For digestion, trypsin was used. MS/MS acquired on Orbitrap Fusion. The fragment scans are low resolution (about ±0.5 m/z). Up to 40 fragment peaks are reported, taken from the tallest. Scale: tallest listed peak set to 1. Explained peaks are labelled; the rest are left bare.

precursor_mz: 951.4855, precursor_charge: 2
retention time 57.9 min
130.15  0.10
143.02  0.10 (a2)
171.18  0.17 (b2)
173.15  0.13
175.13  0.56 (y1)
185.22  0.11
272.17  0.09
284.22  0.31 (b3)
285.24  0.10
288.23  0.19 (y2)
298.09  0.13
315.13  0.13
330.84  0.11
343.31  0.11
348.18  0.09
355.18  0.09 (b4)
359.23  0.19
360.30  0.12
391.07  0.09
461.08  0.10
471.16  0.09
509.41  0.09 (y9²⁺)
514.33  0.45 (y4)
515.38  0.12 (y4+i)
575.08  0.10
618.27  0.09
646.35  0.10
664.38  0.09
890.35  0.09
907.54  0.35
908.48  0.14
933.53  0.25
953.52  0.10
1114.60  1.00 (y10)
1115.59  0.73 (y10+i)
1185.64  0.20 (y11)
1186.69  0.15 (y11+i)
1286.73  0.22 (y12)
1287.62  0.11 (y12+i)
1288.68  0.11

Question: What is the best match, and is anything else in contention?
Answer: GILATC(cam)TAPTTATEPEIR [99%]

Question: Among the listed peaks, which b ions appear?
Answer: b2, b3 and b4.

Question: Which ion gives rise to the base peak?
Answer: The annotation at m/z 1114.60 is y10, which stands for the last 10 residues (PTTATEPEIR), charge 1+.

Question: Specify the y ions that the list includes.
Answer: y1, y2, y4, y9, y10, y11 and y12.